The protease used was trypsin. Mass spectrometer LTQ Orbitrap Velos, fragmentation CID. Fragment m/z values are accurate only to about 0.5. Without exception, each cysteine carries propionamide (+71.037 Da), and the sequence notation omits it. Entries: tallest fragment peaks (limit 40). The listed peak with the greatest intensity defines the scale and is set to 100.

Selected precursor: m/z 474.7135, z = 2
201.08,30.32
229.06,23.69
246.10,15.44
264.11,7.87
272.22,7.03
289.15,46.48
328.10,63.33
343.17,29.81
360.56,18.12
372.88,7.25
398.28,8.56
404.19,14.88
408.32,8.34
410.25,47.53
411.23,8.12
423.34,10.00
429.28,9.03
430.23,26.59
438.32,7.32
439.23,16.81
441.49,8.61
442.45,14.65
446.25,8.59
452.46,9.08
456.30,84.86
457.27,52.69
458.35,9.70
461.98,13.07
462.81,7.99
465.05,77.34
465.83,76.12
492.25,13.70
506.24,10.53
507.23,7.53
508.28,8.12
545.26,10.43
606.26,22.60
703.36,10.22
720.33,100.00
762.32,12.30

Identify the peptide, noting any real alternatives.
DINMADNR, 0.95

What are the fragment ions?
289.15 y2 | 404.19 y3 | 606.26 y5 | 720.33 y6 | 229.06 b2 | 343.17 b3 | 545.26 b5 | 272.22 y2-NH3 | 201.08 a2 | 446.25 a4

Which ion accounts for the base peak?
The signal at m/z 720.33 corresponds to y6, namely the last 6 residues (NMADNR), charge 1+.

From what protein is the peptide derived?
ATP-dependent DNA helicase PcrA (pcrA, Q18D66), residues 157 to 164.

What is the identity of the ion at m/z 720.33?
m/z 720.33, ion y6, the last 6 residues (NMADNR), charge 1+.

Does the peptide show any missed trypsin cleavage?
No site was missed.